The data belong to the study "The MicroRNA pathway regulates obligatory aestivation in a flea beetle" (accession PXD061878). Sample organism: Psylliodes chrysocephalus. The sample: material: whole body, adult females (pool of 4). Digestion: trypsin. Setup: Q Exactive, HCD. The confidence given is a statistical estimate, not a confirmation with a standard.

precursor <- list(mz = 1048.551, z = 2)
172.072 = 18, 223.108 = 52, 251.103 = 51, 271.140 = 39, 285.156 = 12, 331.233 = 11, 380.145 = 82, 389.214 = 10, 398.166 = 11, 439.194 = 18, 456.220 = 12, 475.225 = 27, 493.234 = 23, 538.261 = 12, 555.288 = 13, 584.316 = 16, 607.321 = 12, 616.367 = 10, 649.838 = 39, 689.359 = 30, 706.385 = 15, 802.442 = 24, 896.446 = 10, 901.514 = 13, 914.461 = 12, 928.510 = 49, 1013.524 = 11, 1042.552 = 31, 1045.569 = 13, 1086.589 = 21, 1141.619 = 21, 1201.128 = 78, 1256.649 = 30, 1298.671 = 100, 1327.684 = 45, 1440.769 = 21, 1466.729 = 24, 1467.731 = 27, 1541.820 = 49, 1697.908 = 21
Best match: NGVQGVTLADVNPTNGDIAIK - 0.99
Elemental formula: C89H150N26O32 | Calculated monoisotopic mass: 2095.0909 Da | Matched intensity: 37% | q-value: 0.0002 | Organism: Psylliodes chrysocephalus | Residues the ladder does not order: N1-G2, P13-N15, G16-I18, A19-K21
Fragment ions:
y3 331.23
y6 616.37
y9 928.51
y10 1042.55
y11 1141.62
y12 1256.65
y13 1327.68
y14 1440.77
y15 1541.82
y17 1697.91
b2 172.07
b3 271.14
b5 456.22
b6 555.29
b5-NH3 439.19
b6-NH3 538.26
GVQ internal 285.16